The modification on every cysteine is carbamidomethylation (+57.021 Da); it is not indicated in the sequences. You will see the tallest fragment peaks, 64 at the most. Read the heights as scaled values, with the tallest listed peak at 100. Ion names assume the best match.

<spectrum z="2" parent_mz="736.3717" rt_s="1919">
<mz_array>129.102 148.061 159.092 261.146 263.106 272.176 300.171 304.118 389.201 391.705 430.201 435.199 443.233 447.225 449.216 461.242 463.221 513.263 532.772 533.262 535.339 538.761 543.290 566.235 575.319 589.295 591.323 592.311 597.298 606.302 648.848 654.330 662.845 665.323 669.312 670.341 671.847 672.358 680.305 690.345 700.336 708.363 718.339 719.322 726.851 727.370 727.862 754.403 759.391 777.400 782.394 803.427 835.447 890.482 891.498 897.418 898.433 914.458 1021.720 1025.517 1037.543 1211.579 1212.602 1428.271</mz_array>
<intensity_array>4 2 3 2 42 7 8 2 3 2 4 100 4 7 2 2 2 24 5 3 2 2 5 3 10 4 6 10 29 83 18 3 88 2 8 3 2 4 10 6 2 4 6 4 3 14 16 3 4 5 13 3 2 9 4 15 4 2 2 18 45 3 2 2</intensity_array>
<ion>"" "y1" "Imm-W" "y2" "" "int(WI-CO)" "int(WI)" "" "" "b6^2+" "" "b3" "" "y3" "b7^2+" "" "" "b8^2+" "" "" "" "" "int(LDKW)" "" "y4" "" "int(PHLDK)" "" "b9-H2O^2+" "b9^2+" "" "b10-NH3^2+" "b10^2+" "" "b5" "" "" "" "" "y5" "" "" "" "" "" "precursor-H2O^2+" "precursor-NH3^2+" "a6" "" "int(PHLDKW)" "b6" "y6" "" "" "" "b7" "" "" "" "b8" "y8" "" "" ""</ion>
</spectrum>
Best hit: RYDPHLDKWIE
Confidence: secure
Alternatives: -
PTMs: none
Elemental formula: C68H98N18O19
Calculated mass: 1470.7256 Da
Mass error: +2.2 ppm
Explained intensity: 74%
Order taken from the database: R1-D3, P4-H5

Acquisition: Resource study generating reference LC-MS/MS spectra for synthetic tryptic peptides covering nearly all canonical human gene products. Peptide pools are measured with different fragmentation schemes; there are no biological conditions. Recorded for this sample: run type: standard. The method of fragmentation was HCD. Origin: chemical peptide synthesis.